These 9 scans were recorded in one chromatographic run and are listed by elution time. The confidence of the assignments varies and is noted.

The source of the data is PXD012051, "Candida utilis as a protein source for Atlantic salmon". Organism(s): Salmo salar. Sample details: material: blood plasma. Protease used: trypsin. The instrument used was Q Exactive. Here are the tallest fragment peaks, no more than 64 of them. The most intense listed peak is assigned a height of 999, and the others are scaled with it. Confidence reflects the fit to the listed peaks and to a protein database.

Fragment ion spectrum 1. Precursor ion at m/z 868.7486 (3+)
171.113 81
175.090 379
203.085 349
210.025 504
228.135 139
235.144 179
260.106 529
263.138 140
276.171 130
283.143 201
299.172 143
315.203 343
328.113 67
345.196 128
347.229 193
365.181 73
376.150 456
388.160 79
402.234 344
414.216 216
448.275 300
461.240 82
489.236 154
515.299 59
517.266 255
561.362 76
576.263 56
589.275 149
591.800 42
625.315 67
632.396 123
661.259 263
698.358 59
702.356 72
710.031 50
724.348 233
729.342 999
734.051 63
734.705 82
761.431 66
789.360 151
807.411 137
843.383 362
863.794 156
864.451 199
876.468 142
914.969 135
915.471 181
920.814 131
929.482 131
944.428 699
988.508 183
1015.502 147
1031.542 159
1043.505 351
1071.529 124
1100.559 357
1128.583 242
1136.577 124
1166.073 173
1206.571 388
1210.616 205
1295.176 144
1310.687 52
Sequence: YFKPGMPYDISVYVTNPDDSPAK
Match confidence: probable, 90%
Chemical formula: C120H174N26O37S
Fragment ions: a2 (283.143) | y3 (315.203) | int(PDD) (328.113) | y7 2+ (365.181) | int(PYD) (376.150) | y4 (402.234) | int(KPGM) (414.216) | int(PYDI) (489.236) | y5 (517.266) | int(PYDIS) (576.263) | b6 (724.348) | y7 (729.342) | y8 (843.383) | y9 (944.428) | y10 (1043.505) | y11 (1206.571)

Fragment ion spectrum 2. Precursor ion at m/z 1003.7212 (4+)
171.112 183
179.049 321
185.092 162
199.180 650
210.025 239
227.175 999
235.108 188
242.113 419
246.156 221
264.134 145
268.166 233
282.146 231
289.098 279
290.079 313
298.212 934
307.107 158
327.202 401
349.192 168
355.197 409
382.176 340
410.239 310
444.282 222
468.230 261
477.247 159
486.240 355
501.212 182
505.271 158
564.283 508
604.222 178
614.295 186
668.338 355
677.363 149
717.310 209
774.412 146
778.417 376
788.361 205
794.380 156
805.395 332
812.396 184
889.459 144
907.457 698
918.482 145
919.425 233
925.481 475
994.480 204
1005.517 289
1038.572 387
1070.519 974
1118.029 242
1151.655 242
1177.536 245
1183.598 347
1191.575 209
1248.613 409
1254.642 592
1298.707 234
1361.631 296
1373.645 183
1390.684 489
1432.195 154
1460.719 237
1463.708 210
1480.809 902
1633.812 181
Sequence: SPGLMPTN(deam)SYTVQLDYHTDWAGLSQGWSLHYTTQR
Match confidence: outside chance, 35%
Runners-up: SPGLMPTNSYTVQLDYHTDWAGLSQGWSLHYTTQR isolated at M+1 [outside chance, 25%]; SPGLMPTNSYTVQ(deam)LDYHTDWAGLSQGWSLHYTTQR [outside chance, 25%]
Fragment ions under the best match: b2 (185.092) | b3 (242.113) | int(PGL) (268.166) | a4 (327.202) | b4 (355.197) | b5-H2O (468.230) | b5 (486.240) | y4 (505.271) | y5 (668.338) | y6-NH3 (788.361) | y6 (805.395) | y7 (918.482) | y17-H2O 2+ (994.480) | y8 (1005.517) | y9 (1191.575) | y10 (1248.613) | b25-H2O 2+ (1373.645) | y12 (1463.708) | y14 (1633.812)

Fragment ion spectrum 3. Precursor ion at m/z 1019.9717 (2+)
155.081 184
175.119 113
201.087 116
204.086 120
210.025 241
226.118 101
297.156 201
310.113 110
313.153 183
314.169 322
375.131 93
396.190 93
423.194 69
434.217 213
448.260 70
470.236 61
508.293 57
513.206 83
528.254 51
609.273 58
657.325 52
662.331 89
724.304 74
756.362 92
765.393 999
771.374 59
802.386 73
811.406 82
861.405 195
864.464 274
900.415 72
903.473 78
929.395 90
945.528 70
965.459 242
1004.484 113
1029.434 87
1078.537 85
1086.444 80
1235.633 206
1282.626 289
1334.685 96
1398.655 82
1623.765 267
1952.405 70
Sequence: FNGPPEDGFIYYMVFSR
Match confidence: probable, 90%
Chemical formula: C97H131N21O26S
Fragment ions: y1 (175.119) | y4 (508.293) | y6 (802.386) | y7 (965.459) | y8 (1078.537) | y10 (1282.626) | y13 (1623.765)

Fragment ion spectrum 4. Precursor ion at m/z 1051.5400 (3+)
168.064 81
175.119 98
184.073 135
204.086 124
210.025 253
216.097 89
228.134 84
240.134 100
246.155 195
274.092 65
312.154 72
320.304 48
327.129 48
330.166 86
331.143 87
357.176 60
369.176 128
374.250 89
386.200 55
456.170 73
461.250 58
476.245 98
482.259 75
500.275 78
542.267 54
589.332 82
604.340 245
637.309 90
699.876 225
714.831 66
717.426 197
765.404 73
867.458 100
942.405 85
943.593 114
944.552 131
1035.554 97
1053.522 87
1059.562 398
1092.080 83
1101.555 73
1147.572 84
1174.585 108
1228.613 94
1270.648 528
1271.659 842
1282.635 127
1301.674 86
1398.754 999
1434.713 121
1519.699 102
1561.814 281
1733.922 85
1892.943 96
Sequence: KIGLSELFDSANLC(cam)GLYPDN(deam)ELLLTEAR
Match confidence: probable, 90%
Chemical formula: C139H222N34O47S
Fragment ions: y1 (175.119) | y2 (246.155) | int(LSE-H2O) (312.154) | int(LSE) (330.166) | int(LC(cam)G) (331.143) | int(SANL) (386.200) | y4 (476.245) | y5 (589.332) | y13-H2O 2+ (765.404) | y8 (944.552) | y9 (1059.562) | y10 (1174.585) | y11 (1271.659) | b23 2+ (1282.635) | y12 (1434.713)

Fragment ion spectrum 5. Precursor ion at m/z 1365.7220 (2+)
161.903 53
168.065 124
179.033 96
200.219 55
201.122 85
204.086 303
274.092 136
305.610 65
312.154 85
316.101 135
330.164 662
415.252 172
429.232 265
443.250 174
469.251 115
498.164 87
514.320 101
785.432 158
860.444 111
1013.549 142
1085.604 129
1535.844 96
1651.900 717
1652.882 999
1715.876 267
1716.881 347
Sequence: ITDIVKDLDPDTAM(ox)VLINYIFFR isolated at M+2
Match confidence: probable, 85%
Chemical formula: C126H198N28O37S
Fragment ions: b3-H2O (312.154) | b3 (330.164) | a4 (415.252) | int(TDIV) (429.232) | b4 (443.250) | y3 (469.251) | b7 (785.432) | b9 (1013.549) | y8 (1085.604) | y14 (1715.876) | y14 13C (1716.881)

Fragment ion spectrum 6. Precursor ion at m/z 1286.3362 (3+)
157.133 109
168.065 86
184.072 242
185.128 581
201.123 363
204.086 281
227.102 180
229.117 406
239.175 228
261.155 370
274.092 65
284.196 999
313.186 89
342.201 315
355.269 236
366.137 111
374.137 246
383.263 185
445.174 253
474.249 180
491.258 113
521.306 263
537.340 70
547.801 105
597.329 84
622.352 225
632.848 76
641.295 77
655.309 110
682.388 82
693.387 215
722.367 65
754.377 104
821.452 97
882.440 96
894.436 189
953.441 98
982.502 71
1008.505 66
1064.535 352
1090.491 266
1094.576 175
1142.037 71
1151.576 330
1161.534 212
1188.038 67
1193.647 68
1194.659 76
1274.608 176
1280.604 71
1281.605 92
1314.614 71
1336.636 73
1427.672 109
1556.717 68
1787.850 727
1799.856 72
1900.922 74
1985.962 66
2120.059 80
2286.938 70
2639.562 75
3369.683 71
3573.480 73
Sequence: LAVVPEM(ox)APVVQLLVYSMLPSETVIAHSMNFPTEK
Match confidence: uncertain, 50%
Runners-up: LAVVPEM(ox)APLVQVLVYSMLPSETVIAHSMNFPTEK [outside chance, 35%]
More than one sequence is compatible with the scan.
Fragment ions under the best match: a2 (157.133) | b2 (185.128) | y4-NH3 2+ (229.117) | b3 (284.196) | a4 (355.269) | int(PEM(ox)) (374.137) | b4 (383.263) | int(PEM(ox)A) (445.174) | y4 (474.249) | int(PVVQL) (537.340) | int(PEM(ox)APV) (641.295) | y16 2+ (894.436) | y8 (953.441) | y9 (1090.491) | y10 (1161.534) | y11 (1274.608) | y16 (1787.850) | y17 (1900.922)

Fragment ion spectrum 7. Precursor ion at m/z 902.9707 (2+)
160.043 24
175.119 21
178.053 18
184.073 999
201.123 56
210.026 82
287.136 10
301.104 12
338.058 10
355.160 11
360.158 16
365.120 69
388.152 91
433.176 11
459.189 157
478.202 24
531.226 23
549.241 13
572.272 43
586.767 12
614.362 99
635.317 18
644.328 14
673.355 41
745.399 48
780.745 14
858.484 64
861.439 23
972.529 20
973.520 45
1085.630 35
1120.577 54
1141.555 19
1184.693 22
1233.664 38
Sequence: (fo)-VEMAILFDLMPTQIR
Match confidence: probable, 90%
Chemical formula: C81H133N19O23S2
Fragment ions: y1 (175.119) | a3 (360.158) | b3 (388.152) | b4 (459.189) | b5 (572.272) | y5 (614.362) | y6 (745.399) | y7 (858.484) | y8 (973.520) | y9 (1120.577) | y10 (1233.664)

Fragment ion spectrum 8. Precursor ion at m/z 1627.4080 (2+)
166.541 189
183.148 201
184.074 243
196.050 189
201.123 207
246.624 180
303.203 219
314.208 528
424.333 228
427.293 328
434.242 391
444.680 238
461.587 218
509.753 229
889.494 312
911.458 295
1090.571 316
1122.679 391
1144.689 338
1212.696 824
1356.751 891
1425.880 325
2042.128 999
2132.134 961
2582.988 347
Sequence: SLILVGLAQNLPDSTLGDLVPLIAEALAMGVK, carrying a sodium ion in place of a proton (+21.982 Da) at an undetermined site
Match confidence: uncertain, 40%
Fragment ions: b2 (201.123) | y3 (303.203) | b3 (314.208) | b4 (427.293) | y4 (434.242) | y9 (889.494) | b11 (1122.679) | y12 (1212.696) | b13 (1356.751) | b20 (2042.128) | y21 (2132.134)

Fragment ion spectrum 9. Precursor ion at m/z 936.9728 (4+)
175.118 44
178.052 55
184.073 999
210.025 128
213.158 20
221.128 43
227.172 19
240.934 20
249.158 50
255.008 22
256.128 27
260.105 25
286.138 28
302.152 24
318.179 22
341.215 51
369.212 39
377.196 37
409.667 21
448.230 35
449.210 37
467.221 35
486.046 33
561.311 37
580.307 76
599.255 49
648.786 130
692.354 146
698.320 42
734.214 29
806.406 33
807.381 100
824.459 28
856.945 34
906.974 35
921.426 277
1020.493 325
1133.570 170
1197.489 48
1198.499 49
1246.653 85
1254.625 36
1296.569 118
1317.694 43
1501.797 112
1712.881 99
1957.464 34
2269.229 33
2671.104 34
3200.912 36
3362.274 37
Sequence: TFDNSAFEVDAVVFAM(ox)GLVPNPSALLVNDMLAMAR isolated at M+3
Match confidence: probable, 90%
Chemical formula: C166H261N41O51S3
Fragment ions: y1 (175.118) | int(LV) (213.158) | a2 (221.128) | int(PSA) (256.128) | int(VDA) (286.138) | int(VFA) (318.179) | int(PSAL) (369.212) | y3 (377.196) | y4 (448.230) | int(PNPSA) (467.221) | y5 (561.311) | int(PNPSAL) (580.307) | y6 (692.354) | y7 (807.381) | y16 2+ (856.945) | y8 (921.426) | y9 (1020.493) | y10 (1133.570) | b11 (1197.489) | b11 13C (1198.499) | y11 (1246.653) | b12 (1296.569) | y12 (1317.694) | y14 (1501.797) | y16 (1712.881)